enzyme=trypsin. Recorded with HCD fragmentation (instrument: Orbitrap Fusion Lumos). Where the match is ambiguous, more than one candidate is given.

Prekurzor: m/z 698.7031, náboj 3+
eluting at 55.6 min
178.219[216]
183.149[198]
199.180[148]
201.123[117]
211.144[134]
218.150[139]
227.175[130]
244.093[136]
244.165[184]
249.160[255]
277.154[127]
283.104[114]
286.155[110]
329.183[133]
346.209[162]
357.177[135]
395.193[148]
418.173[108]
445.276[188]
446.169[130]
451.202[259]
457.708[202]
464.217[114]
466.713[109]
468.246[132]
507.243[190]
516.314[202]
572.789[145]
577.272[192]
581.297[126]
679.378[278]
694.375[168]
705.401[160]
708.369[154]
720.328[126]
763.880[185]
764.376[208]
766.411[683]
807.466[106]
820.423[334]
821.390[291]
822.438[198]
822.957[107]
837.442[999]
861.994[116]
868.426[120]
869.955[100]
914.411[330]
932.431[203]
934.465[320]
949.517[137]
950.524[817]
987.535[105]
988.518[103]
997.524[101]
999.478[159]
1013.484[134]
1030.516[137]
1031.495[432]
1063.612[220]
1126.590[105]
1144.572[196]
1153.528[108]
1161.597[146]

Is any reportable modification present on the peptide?
Yes; propionamide on C3.

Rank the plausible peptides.
- IYC(pam)PPEASVLLASYAVQAK (prob. 0.90)

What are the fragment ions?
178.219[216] n/a
183.149[198] n/a
199.180[148] int LL-CO
201.123[117] y2-NH3
211.144[134] n/a
218.150[139] y2
227.175[130] int LL
244.093[136] n/a
244.165[184] n/a
249.160[255] a2
277.154[127] b2
283.104[114] n/a
286.155[110] n/a
329.183[133] y3-NH3
346.209[162] y3
357.177[135] n/a
395.193[148] int PPEA
418.173[108] n/a
445.276[188] y4
446.169[130] n/a
451.202[259] b3
457.708[202] n/a
464.217[114] n/a
466.713[109] n/a
468.246[132] n/a
507.243[190] n/a
516.314[202] y5
572.789[145] n/a
577.272[192] n/a
581.297[126] int PPEASV
679.378[278] y6
694.375[168] n/a
705.401[160] n/a
708.369[154] n/a
720.328[126] n/a
763.880[185] n/a
764.376[208] n/a
766.411[683] y7
807.466[106] n/a
820.423[334] y8-NH3
821.390[291] n/a
822.438[198] n/a
822.957[107] n/a
837.442[999] y8
861.994[116] n/a
868.426[120] n/a
869.955[100] n/a
914.411[330] b8-H2O
932.431[203] b8
934.465[320] n/a
949.517[137] n/a
950.524[817] y9
987.535[105] n/a
988.518[103] n/a
997.524[101] n/a
999.478[159] n/a
1013.484[134] b9-H2O
1030.516[137] n/a
1031.495[432] b9
1063.612[220] y10
1126.590[105] n/a
1144.572[196] b10
1153.528[108] n/a
1161.597[146] n/a

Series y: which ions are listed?
y2, y3, y4, y5, y6, y7, y8, y9 and y10.

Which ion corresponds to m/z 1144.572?
m/z 1144.572 is due to b10, that is, the first 10 residues (IYCPPEASVL), charge 1+.